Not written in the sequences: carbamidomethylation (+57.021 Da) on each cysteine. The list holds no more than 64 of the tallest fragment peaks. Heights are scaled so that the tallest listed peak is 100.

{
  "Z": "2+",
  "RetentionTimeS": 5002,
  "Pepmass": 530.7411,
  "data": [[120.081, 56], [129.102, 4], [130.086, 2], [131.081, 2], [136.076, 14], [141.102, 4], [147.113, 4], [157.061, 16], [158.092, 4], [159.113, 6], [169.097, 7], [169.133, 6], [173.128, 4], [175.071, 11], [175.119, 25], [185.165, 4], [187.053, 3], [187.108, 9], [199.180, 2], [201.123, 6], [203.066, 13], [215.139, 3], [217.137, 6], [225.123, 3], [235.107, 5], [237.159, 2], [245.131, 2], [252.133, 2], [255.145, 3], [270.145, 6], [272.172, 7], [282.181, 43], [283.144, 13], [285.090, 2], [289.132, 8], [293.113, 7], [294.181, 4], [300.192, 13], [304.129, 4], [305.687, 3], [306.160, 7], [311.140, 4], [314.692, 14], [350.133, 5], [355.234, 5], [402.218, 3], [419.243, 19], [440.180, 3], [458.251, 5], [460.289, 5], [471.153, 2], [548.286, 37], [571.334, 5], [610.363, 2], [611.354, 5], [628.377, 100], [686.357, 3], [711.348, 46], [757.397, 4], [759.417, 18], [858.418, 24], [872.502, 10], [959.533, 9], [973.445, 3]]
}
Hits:
  SDFYEIMR	99%
Mods: none
Formula: C47H69N11O15S
Theoretical neutral mass: 1059.4695 Da
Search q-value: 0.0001
Species: Homo sapiens
Residues whose order the peaks leave open: none
Interpreted peaks: 120.081 immonium F; 136.076 immonium Y; 158.092 y1-NH3; 175.071 a2; 175.119 y1; 203.066 b2; 217.137 internal-IM-CO; 245.131 internal-IM; 283.144 internal-FY-CO; 289.132 y2-NH3; 293.113 internal-YE; 306.160 y2; 311.140 internal-FY; 350.133 b3; 402.218 y3-NH3; 419.243 y3; 440.180 internal-FYE; 548.286 y4; 711.348 y5; 858.418 y6; 973.445 y7

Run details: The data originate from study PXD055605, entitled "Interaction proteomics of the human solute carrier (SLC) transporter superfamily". The biological source of the sample is Homo sapiens. Affinity purification–mass spectrometry map of protein interactors for about 400 human solute carrier transporters, each expressed as a doxycycline-inducible strep-HA-tagged bait in HEK 293 cells. This subset holds two biological replicate pulldowns of a single bait, SLC15A3. Recorded for this sample: strain: HEK 293 Jump In T-REx; material: cells; genotype: overexpression of strep-HA-tagged SLC15A3; treatment: doxycycline induction; dose: 1 µg/mL doxycycline; time: 24 h induction; medium: high-glucose DMEM with 10% FBS; extract: StrepTactin affinity purification. The peptides result from digestion with trypsin. The instrument was Q Exactive, and the fragmentation method was HCD.